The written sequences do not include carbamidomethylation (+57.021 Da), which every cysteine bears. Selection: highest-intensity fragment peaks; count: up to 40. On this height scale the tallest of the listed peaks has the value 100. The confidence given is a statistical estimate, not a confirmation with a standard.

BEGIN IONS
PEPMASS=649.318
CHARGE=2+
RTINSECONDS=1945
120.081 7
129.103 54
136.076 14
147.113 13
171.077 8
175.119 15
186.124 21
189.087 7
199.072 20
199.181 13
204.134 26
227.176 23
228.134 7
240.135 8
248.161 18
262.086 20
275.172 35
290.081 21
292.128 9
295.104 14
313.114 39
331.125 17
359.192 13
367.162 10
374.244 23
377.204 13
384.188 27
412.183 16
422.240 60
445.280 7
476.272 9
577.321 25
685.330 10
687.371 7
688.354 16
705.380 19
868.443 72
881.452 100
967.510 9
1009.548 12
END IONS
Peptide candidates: {"ESNVYQTVETK": 0.99}
Modifications: none
Molecular formula: C55H88N14O22
Matched intensity: 44%
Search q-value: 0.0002
Protein: Tumor protein D54 (GEV33_007911, A0A8J6HHQ6)
Peak labels: y(1) at 147.113, y(2) at 248.161, y(3) at 377.204, y(4) at 476.272, y(5) at 577.321, y(6) at 705.380, y(7) at 868.443, y(8) at 967.510, b(3) at 331.125, y(1)-H2O at 129.103, y(3)-H2O at 359.192, y(6)-H2O at 687.371, y(6)-NH3 at 688.354, b(2)-H2O at 199.072, b(3)-H2O at 313.114, b(4)-H2O at 412.183, a(2) at 189.087, Imm-Y at 136.076

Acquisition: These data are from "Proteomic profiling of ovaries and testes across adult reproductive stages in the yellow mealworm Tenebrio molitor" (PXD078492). Derived from Tenebrio molitor. Experimental condition: material: ovary; time: 1 days post-eclosion. Digested with trypsin. Precursors were fragmented using HCD; instrument: Q Exactive HF.